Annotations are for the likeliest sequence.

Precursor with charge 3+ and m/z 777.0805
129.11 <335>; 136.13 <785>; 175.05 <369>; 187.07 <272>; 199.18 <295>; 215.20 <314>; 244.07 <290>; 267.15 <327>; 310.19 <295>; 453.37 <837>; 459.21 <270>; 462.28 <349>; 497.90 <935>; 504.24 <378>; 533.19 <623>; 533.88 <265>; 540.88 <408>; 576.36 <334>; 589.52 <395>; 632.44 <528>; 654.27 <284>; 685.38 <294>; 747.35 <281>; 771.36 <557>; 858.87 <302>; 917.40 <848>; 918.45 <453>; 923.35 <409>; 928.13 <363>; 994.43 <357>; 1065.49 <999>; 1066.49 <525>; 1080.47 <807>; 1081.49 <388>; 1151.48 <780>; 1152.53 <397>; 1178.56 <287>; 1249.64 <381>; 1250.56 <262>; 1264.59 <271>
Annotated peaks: immonium Y 136.13, y1 175.05, y9²⁺ 459.21, b8²⁺ 462.28, b9²⁺ 497.90, y5 504.24, b10²⁺ 533.19, y10²⁺ 540.88, y11²⁺ 576.36, b11²⁺ 589.52, y6 or y12²⁺ 632.44, b5 654.27, y7 747.35, precursor-H2O³⁺ 771.36, y9 917.40, y9 M+1 918.45, b8 923.35, b9 994.43, b10 1065.49, b10 M+1 1066.49, y10 1080.47, y10 M+1 1081.49, y11 1151.48, y11 M+1 1152.53, b11 1178.56, b12 1249.64, b12 M+1 1250.56, y12 1264.59
Suggested sequence: (+27.99)-RIINEPTAAALAYGLDKGTGNR (55%)
Observed mass: 2328.220 Da

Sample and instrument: Proteins were cut into peptides with trypsin. Acquisition: HCD on Orbitrap Fusion. Fragment masses are of low resolution, good to about 0.5 m/z.